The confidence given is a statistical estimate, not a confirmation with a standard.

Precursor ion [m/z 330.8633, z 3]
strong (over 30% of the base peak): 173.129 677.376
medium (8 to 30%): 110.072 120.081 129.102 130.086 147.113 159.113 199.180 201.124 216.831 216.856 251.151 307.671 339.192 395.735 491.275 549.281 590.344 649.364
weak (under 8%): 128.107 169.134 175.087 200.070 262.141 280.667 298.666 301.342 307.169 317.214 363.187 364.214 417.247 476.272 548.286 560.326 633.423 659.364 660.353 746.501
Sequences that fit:
1. SLLSVRMGK - high
PTMs: none; Chemical formula: C42H79N13O12S; Precursor error: -1.1 ppm; Protein: Ryanodine receptor 2 (Ryr2, E9Q401); Location: 2127-2135; Observed mass: 989.568 Da
Fragment assignments: y1 (147.113), y4 (491.275), y5 (590.344), y6 (677.376), y6++ (339.192), y7++ (395.735), b2 (201.124), y1-H2O (129.102), y1-NH3 (130.086), y6-H2O (659.364), y6-NH3 (660.353), a2 (173.129)

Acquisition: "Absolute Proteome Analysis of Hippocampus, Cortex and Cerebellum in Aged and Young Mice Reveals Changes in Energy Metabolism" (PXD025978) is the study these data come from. organism=Mus musculus. The sample was digested using trypsin. Which instrument and fragmentation? Q Exactive HF and HCD.